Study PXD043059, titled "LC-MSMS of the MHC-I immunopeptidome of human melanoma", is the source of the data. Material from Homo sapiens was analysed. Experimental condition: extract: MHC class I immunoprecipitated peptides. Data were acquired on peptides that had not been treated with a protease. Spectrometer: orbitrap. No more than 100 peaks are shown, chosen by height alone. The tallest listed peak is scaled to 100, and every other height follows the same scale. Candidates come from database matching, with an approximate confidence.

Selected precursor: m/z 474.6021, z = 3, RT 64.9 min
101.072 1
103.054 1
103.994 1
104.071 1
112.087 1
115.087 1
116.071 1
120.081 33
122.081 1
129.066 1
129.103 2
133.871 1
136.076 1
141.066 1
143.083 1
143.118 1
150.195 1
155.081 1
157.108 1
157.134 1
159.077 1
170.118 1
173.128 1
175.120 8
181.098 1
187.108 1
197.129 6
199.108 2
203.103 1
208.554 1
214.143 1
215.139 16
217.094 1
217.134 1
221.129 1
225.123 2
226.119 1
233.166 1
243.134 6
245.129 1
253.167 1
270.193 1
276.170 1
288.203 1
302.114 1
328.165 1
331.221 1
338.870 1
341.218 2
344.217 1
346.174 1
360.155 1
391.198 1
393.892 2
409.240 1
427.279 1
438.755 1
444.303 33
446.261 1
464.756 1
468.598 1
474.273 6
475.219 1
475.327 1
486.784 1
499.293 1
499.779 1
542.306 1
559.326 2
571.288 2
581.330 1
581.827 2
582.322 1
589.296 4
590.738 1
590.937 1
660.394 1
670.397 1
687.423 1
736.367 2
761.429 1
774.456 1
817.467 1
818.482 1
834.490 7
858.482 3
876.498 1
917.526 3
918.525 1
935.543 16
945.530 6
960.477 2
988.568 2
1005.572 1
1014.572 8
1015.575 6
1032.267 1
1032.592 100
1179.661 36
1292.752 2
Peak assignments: 175.12 y1 +R | 331.22 y2 +R | 444.30 y3 +I | 559.33 y4 +D | 687.42 y5 +K | 344.22 y5(2+) | 834.49 y6 +F | 935.54 y7 +T | 1032.59 y8 +P | 1179.66 y9 +F | 393.89 y9(3+) | 1292.75 y10 +L | 243.13 b2 +EL | 157.11 y1-H2O | 427.28 y3-NH3 | 214.14 y3-NH3(2+) | 542.31 y4-NH3 | 670.40 y5-NH3 | 817.47 y6-NH3 | 409.24 y6-NH3(2+) | 917.53 y7-H2O | 1014.57 y8-H2O | 581.33 y9-H2O(2+) | 581.83 y9-NH3(2+) | 225.12 b2-H2O | 960.48 b8-H2O | 215.14 a2 | 468.60 precursor-H2O(3+) | 181.10 internal PT-H2O | 199.11 internal PT | 217.13 internal FP-CO | 245.13 internal FP | 270.19 internal IR | 276.17 internal FK | 328.17 internal FPT-H2O | 346.17 internal FPT | 391.20 internal FKD | 474.27 internal PTFK | 589.30 internal PTFKD | 112.09 R-NH3 immonium | 120.08 F immonium | 918.53 y7-H2O 13C | 1015.58 y8-H2O 13C
Sequence: ELFPTFKDIRR - 99%
Molecular formula: C66H104N18O17; Monoisotopic mass: 1420.7827 Da; Share of listed intensity explained: 87%; Protein: Serine/threonine-protein kinase RIO2 (RIOK2, Q9BVS4); Protein positions: 282-292; Species: Homo sapiens; Order not shown by the fragments: none